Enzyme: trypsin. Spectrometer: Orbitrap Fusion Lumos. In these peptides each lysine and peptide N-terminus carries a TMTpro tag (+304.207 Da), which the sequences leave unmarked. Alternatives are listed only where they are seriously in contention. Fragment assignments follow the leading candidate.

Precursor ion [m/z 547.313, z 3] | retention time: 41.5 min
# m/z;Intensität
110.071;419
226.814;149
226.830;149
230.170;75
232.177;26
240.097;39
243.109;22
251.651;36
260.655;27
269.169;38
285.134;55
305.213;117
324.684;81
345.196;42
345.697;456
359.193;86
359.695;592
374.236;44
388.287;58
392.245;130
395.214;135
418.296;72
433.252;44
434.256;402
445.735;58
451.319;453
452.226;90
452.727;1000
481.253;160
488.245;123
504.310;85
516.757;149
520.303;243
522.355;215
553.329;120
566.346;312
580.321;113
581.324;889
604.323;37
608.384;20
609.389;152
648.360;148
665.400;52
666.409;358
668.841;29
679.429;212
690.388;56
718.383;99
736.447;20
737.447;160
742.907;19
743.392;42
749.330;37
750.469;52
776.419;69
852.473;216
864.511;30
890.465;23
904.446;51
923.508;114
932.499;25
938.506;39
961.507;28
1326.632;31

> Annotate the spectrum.
451.319 -> y1 +K, 566.346 -> y2 +D, 679.429 -> y3 +L, 750.469 -> y4 +A, 864.511 -> y5 +N, 392.245 -> b1 +S, 520.303 -> b2 +Q, 648.360 -> b3 +Q, 776.419 -> b4 +Q, 890.465 -> b5 +N, 961.507 -> b6 +A, 305.213 -> cleaved tag

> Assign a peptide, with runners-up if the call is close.
SQQQNALDK
How sure: 0.99

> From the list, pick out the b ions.
b1, b2, b3, b4, b5 and b6.

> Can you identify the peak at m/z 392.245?
The signal at m/z 392.245 corresponds to b1, namely the first residue (S), charge 1+.

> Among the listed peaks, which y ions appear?
y1, y2, y3, y4 and y5.